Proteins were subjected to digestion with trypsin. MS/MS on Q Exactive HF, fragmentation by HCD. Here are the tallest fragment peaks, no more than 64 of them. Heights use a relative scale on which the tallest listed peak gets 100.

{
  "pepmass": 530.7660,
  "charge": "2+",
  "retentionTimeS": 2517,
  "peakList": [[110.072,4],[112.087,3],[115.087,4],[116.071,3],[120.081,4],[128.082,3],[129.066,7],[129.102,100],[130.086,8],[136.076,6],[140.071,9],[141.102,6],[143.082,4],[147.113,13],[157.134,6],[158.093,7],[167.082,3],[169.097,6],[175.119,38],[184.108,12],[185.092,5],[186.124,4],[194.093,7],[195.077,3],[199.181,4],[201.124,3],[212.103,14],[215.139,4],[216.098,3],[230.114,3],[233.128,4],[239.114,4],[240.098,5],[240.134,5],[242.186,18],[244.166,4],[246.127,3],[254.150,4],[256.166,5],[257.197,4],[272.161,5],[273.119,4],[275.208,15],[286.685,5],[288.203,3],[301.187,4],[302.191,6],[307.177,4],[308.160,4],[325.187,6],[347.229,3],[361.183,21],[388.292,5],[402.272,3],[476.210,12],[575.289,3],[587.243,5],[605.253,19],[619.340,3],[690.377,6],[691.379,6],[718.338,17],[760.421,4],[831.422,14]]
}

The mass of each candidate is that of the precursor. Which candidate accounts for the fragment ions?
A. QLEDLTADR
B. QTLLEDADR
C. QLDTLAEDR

B, that is, QTLLEDADR. b and y ions matched to peaks: 2 for A, 7 for B and 1 for C.

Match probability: 90%
Assignments: y1 (175.119), y3 (361.183), y4 (476.210), y5 (605.253), y6 (718.338), y7 (831.422), b2 (230.114), y1-NH3 (158.093), y2-NH3 (273.119), y5-H2O (587.243), b2-H2O (212.103), b3-H2O (325.187), immonium R-NH3 (112.087)